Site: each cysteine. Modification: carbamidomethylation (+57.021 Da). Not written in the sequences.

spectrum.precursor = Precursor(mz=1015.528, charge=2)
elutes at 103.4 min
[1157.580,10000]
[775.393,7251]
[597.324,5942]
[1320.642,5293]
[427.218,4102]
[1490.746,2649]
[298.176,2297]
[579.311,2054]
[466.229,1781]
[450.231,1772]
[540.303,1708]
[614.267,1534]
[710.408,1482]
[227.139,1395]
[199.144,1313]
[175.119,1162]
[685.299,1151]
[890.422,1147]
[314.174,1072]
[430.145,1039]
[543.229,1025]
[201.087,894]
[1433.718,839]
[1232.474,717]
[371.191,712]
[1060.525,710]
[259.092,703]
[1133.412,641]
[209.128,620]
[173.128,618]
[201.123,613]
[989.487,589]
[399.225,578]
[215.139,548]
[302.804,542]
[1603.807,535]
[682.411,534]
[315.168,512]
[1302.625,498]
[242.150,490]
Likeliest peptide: [+42.0106]-AIAELGIYPAVDPLDSTSR [0.90]
Mods: acetylation on the N-terminus
Elemental formula: C90H144N22O31
Calculated monoisotopic mass: 2029.0368 Da
Share of listed intensity explained: 80%
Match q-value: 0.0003
From protein: ATP synthase F(1) complex catalytic subunit beta, mitochondrial (Atp5f1b, P56480)
Order taken from the database: A1-I2, P13-D15, S16-S18
Peak identities:
m/z 1157.580: y11
m/z 775.393: y7
m/z 597.324: b6
m/z 1320.642: y12
m/z 427.218: b4
m/z 1490.746: y14
m/z 298.176: b3
m/z 579.311: b6-H2O
m/z 450.231: y4
m/z 540.303: b5
m/z 710.408: b7
m/z 227.139: b2
m/z 199.144: a2
m/z 175.119: y1
m/z 890.422: y8
m/z 201.087: int AE
m/z 1433.718: y13
m/z 371.191: int AELG
m/z 1060.525: y10
m/z 209.128: b2-H2O
m/z 989.487: y9
m/z 399.225: a4
m/z 682.411: a7
m/z 1302.625: y12-H2O

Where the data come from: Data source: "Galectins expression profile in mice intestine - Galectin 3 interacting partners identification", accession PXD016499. The sample was taken from Mus musculus. Peptides were generated by digestion with trypsin. The experiment used HCD for fragmentation.